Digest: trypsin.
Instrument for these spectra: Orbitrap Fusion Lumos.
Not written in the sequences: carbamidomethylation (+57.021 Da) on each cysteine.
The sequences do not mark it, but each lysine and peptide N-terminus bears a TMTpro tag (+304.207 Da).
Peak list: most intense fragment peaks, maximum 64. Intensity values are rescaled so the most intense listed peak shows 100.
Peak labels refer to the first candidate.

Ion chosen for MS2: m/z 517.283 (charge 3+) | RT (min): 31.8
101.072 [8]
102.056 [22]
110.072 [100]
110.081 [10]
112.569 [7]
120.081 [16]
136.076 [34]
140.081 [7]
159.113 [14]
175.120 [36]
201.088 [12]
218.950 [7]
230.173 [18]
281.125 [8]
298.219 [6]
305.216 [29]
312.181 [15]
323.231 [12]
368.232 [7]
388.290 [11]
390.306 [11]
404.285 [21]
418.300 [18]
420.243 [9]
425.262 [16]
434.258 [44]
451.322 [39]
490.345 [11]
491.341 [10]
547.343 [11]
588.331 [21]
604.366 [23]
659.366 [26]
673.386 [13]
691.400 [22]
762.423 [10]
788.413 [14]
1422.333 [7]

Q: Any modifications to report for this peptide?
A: No.

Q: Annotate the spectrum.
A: y1 +R (175.120), y2 +H (312.181), y3 +I (425.262), y4 +Y (588.331), y5 +A (659.366), y6 +E (788.413), b1 +E (434.258), b2 +L (547.343), b3 +G (604.366), b4 +S (691.400), b5 +A (762.423), b4-H2O (673.386), int(AE) (201.088), immonium E (102.056), immonium H (110.072), immonium Y (136.076), whole tag (305.216)

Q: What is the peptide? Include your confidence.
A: ELGSAEAYIHR
Match probability: 0.99

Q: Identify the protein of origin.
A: Dapper homolog 2 (Dact2, Q7TN08), residues 311 to 321.

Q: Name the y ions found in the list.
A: y1, y2, y3, y4, y5 and y6.